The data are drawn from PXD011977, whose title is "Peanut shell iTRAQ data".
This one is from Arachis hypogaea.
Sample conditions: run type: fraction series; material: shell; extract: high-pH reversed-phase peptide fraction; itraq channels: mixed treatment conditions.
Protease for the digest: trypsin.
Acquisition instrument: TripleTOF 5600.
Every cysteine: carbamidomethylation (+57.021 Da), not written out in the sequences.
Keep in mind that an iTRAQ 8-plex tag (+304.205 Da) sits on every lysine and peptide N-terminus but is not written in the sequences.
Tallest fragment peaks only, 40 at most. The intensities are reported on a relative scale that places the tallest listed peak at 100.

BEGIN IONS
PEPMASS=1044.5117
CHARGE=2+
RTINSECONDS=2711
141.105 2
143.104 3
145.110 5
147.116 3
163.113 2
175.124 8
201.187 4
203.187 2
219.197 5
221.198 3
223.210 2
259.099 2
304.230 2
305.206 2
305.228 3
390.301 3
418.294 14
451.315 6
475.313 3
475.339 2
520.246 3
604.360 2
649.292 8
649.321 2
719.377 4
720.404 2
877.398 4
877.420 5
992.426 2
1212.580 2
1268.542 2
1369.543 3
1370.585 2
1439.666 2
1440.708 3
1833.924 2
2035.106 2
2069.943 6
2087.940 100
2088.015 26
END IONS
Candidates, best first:
* IGEDTFEDLDEVMDR: 0.99
Mods: only the fixed ones
Chemical formula: C81[13C]7H138N21[15N]O34S
Calculated mass: 2086.9672 Da
Backbone bonds with an ion: 9 of 14
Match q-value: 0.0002
Measured neutral mass: 2087.009 Da
Peak labels: a1 = 390.30, b1 = 418.29, b2 = 475.31, y4 = 520.25, b3 = 604.36, y5 = 649.29, b4 = 719.38, y7 = 877.40, y8 = 992.43, y10 = 1268.54, b10 = 1439.67